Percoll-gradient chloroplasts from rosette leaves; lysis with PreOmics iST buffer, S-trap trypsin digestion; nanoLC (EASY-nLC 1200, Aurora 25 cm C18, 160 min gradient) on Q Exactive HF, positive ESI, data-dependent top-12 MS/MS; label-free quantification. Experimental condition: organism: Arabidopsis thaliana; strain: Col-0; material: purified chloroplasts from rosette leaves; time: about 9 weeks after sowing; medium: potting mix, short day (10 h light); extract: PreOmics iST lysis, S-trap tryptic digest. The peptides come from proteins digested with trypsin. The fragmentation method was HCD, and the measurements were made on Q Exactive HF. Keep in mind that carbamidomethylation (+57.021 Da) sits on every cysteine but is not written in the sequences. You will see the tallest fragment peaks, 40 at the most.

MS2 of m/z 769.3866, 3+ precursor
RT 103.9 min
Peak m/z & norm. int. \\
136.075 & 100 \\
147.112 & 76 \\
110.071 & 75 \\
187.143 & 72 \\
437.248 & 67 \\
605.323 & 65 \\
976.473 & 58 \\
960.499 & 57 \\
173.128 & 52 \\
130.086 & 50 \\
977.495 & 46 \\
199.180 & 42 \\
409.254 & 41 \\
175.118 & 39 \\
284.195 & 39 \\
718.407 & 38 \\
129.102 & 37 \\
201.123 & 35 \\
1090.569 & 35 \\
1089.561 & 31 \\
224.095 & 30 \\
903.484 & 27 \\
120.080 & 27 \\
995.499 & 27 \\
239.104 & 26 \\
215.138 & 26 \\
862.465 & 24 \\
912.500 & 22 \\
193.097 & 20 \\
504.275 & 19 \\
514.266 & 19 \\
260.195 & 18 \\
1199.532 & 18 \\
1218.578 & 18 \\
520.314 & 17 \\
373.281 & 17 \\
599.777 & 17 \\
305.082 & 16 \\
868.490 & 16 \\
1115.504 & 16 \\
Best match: LIGAPPGYVGYEEGGQLTETVR
P(correct): 90%
Modified residues: none | Chemical formula: C103H160N26O34 | Monoisotopic mass: 2305.1590 Da | Precursor error: -9.1 ppm | Precursor neutral mass: 2305.138 Da
Ion assignments:
- 175.12: y1
- 504.28: y4
- 605.32: y5
- 718.41: y6
- 903.48: y8
- 960.50: y9
- 1089.56: y10
- 1218.58: y11
- 976.47: y18++
- 284.20: b3
- 868.49: b9
- 199.18: a2
- 514.27: int PPGYV
- 136.08: immonium Y
- 1090.57: y10 M+1